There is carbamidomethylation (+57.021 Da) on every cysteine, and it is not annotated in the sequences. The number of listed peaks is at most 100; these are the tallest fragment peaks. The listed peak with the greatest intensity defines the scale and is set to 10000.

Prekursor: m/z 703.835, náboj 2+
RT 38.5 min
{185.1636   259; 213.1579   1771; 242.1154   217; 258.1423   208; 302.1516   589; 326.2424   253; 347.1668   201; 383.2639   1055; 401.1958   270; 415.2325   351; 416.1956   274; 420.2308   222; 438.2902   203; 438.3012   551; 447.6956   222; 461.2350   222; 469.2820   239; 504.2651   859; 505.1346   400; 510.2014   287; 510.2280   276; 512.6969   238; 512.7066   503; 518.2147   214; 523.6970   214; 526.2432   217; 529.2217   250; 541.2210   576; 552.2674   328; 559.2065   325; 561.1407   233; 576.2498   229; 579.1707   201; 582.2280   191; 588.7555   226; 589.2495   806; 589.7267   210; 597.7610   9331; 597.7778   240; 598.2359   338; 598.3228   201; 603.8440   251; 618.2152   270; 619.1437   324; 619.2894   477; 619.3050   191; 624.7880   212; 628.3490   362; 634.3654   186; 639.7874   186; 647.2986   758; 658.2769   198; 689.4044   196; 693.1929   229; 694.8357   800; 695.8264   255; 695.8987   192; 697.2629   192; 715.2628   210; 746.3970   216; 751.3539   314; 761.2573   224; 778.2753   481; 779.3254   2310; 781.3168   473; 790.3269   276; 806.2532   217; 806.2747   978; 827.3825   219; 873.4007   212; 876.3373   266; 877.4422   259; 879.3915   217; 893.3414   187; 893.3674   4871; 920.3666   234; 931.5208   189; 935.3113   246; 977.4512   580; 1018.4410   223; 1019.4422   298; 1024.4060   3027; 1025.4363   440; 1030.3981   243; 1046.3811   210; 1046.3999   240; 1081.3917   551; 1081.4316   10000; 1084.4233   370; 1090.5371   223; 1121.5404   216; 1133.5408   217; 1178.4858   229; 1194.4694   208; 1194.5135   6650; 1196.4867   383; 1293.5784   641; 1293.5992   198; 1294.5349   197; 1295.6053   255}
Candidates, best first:
1. IVIGMNCDDIEK (confidence 99%)
Modifications: only the fixed ones | Molecular formula: C58H99N15O21S2 | Bonds covered: 9 of 11 | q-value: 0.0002 | Protein match: Enolase (eno, A0ABY6HQ76) | Residues: 78-89 | Species: Candidatus Lokiarchaeum | Measured neutral mass: 1405.655 Da | Order taken from the database: I10-K12
Peaks accounted for: 185.1636 a_2, 213.1579 b_2, 258.1423 y_2-H2O, 302.1516 IGM internal, 326.2424 b_3, 383.2639 b_4, 416.1956 IGMN internal, 504.2651 y_4, 505.1346 NCDD internal, 512.7066 y_8²⁺, 541.2210 y_9²⁺, 588.7555 y_10-H2O²⁺, 589.2495 y_10-NH3²⁺, 597.7610 y_10²⁺, 619.2894 y_5, 628.3490 b_6, 647.2986 y_11²⁺, 694.8357 parent-H2O²⁺, 779.3254 y_6, 876.3373 y_7-NH3, 893.3674 y_7, 1018.4410 b_9, 1024.4060 y_8, 1081.4316 y_9, 1194.5135 y_10, 1293.5784 y_11

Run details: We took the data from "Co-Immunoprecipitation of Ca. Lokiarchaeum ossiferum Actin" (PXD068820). Organism of origin: Candidatus Lokiarchaeum ossiferum. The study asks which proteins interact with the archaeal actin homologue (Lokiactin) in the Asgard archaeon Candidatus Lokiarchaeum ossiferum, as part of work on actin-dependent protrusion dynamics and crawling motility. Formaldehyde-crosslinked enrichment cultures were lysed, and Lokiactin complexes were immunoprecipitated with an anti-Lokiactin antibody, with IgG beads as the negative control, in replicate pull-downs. Recorded for this sample: material: formaldehyde-crosslinked cell lysate; treatment: IgG beads (control); extract: immunoprecipitation, on-bead digest. Protein cleavage by trypsin. The instrument was timsTOF HT.